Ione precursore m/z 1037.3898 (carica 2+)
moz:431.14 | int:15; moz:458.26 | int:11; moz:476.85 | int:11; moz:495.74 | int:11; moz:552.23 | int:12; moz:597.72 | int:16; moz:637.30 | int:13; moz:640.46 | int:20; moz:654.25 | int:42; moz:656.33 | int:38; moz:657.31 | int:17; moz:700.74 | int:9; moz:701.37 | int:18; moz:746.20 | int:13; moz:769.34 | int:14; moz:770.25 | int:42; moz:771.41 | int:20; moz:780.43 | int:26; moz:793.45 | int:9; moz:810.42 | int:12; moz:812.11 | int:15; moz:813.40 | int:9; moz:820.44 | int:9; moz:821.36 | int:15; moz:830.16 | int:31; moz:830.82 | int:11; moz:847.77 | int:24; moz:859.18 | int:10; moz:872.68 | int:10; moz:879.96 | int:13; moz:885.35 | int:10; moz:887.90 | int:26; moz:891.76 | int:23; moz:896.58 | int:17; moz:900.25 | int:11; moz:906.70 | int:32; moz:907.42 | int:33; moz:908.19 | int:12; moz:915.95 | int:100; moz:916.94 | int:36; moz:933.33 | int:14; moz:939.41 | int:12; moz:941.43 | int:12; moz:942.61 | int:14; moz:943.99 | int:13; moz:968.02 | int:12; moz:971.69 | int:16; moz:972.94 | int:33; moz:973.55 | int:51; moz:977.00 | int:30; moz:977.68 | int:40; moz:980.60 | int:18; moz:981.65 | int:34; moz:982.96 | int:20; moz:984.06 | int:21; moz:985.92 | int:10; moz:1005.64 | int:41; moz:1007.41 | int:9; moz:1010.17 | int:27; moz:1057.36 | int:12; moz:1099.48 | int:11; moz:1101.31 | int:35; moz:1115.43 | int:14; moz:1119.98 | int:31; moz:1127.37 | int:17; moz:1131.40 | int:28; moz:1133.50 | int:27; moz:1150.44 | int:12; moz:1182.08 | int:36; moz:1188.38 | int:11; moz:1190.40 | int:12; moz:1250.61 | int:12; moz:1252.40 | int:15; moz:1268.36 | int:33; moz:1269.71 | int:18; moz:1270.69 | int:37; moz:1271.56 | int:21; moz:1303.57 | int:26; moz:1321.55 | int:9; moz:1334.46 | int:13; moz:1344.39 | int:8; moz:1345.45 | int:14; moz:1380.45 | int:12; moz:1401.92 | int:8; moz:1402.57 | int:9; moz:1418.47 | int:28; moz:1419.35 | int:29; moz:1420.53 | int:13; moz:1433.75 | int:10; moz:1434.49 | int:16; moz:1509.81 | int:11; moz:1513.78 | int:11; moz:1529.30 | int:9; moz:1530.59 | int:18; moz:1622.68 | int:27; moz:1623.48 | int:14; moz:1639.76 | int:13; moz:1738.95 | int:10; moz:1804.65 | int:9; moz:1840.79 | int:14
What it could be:
1. IEGDEEMHC[Carbamidomethyl]SDDGFW[Dioxidation]SK (prob. 0.90)
Calculated monoisotopic mass: 2072.7728 Da
Precursor mass error: -3.7 ppm
Intensity explained: 24%
Backbone bonds with an ion: 12 of 16
Protein match: Complement factor H (CFH, P08603)
Location: 184-200
Species: Homo sapiens
Neutral mass: 2072.765 Da
Residues the ladder does not order: I1-G3, G13-F14, S16-K17
Assigned peaks: 656.33 -> y5, 973.55 -> y8, 1133.50 -> y9, 1270.69 -> y10, 701.37 -> y11++, 1530.59 -> y12, 830.16 -> y13++, 887.90 -> y14++, 941.43 -> b8, 1101.31 -> b9, 1188.38 -> b10, 1303.57 -> b11, 1418.47 -> b12, 1622.68 -> b14, 1840.79 -> b15, 1115.43 -> y9-H2O, 657.31 -> y5 isotope, 1271.56 -> y10 isotope, 1419.35 -> b12 isotope

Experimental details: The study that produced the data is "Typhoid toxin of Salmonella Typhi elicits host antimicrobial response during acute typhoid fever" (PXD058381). Sample source (organism): Homo sapiens. enzyme=trypsin. For these measurements the instrument was LTQ Orbitrap Elite and fragmentation was done by CID. Fragment tolerance: 0.5 m/z.